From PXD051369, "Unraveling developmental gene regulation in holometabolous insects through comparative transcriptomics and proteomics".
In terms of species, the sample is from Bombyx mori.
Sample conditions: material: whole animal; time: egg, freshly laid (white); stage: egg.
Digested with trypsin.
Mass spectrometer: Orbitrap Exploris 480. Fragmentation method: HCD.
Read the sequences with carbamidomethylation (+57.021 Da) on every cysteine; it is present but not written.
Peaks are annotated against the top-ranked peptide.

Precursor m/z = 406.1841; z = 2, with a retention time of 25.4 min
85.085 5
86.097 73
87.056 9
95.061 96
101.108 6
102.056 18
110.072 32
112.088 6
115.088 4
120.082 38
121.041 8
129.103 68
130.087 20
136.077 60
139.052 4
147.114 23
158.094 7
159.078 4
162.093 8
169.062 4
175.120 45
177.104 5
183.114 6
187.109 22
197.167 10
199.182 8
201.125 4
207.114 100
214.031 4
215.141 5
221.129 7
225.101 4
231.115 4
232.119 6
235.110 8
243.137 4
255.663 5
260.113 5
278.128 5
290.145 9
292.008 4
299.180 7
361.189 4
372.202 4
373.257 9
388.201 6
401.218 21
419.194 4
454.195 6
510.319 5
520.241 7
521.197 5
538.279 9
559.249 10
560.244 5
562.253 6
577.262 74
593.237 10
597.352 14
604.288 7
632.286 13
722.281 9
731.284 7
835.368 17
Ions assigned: 102.06: Imm-E, 112.09: Imm-R-NH3, 120.08: Imm-F, 158.09: y1-NH3, 175.12: y1, 207.11: a2, 235.11: b2, 290.15: y2, 419.19: y3, 520.24: y4, 559.25: y5-H2O, 577.26: y5
Best candidate: SFGTEDR [very high]
Calculated monoisotopic mass: 810.3508 Da
Bonds covered: 5 of 6
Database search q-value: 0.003